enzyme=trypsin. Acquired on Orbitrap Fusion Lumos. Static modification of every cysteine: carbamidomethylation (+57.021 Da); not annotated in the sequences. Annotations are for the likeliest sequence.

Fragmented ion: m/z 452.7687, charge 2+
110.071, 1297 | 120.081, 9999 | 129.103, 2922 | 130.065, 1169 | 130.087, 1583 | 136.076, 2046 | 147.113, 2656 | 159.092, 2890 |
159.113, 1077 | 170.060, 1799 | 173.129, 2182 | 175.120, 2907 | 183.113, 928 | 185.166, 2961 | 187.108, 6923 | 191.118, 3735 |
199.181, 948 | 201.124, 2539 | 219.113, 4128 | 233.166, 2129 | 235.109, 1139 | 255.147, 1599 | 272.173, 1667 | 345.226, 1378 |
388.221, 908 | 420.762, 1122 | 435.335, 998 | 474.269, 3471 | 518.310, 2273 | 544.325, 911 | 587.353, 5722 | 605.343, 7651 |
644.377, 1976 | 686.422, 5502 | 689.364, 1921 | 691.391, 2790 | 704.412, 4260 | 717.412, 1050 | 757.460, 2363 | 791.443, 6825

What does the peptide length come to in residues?
8 amino acid residues.

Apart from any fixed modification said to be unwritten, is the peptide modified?
Modifications to report: none.

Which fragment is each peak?
immonium F	120.081
y1	175.120
a2	191.118
b2	219.113
y3	345.226
y4	474.269
y5	587.353
y6	686.422
y7	757.460

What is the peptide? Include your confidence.
FAVLEVAR - confident